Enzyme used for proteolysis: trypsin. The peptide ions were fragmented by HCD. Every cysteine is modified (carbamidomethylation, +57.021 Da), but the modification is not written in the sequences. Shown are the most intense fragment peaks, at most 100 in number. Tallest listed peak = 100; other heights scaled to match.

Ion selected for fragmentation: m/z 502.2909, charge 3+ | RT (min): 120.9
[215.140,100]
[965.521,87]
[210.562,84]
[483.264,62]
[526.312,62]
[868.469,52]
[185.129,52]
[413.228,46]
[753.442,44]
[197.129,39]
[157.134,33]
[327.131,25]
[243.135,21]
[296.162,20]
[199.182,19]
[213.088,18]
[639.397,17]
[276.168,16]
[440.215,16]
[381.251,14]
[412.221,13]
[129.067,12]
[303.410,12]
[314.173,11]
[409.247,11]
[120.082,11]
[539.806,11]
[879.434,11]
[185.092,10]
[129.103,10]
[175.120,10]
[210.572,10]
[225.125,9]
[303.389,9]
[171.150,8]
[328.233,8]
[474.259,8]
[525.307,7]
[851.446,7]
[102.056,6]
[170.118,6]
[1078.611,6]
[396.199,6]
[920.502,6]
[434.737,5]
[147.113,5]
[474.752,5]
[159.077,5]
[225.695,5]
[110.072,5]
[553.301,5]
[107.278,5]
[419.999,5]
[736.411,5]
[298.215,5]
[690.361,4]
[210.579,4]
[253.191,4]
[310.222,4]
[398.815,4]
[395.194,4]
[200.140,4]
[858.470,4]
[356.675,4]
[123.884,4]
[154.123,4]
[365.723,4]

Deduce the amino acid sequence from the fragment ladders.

Precursor m/z = 502.2909, charge = 3+, neutral mass = 1503.851 Da.

y series, C-terminal residue first, counted from water plus a proton (19.018):
y1 175.120: +156.102 = R
y2 276.168: +101.048 = T
y3 413.228: +137.060 = H
y4 526.312: +113.084 = L/I
y5 639.397: +113.085 = L/I
y6 753.442: +114.045 = N
y7 868.469: +115.027 = D
y8 965.521: +97.052 = P
y9 1078.611: +113.090 = L/I
The last y ion falls 426.25 short of MH+, which corresponds to a stretch that the mass alone does not identify

b series, read from the N-terminus, beginning at a proton (1.007):
b2 243.135: +242.128 = a gap that may be E + L/I, or K + N (this step gives no order)
b3 314.173: +71.038 = A

Between the cleavages of b 314.173 and y 1078.611, by the precursor mass: 113.08 = L/I

Together the steps give <gap 242.128>ALLPDNLLHTR, with each open stretch written as its mass. I and L are not distinguished.

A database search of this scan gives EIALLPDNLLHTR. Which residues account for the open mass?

242.128 = EI (calculated 242.127)
Calculated mass 1503.841 Da; observed 1503.851 Da.

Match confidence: 0.99
Ions assigned: 102.06 -> a1, 110.07 -> immonium H, 157.13 -> internal-IA-CO, 175.12 -> y1, 185.09 -> internal-PD-CO, 185.13 -> internal-IA, 213.09 -> internal-PD, 215.14 -> a2, 225.13 -> b2-H2O, 243.14 -> b2, 276.17 -> y2, 296.16 -> b3-H2O, 298.22 -> internal-IAL, 314.17 -> b3, 327.13 -> internal-PDN, 396.20 -> y3-NH3, 409.25 -> b4-H2O, 413.23 -> y3, 434.74 -> y7^2, 440.22 -> internal-LPDN, 474.26 -> y8-H2O^2, 474.75 -> y8-NH3^2, 483.26 -> y8^2, 526.31 -> y4, 539.81 -> y9^2, 553.30 -> internal-PDNLL, 639.40 -> y5, 690.36 -> internal-PDNLLH, 736.41 -> y6-NH3, 753.44 -> y6, 851.45 -> y7-NH3, 868.47 -> y7, 965.52 -> y8, 1078.61 -> y9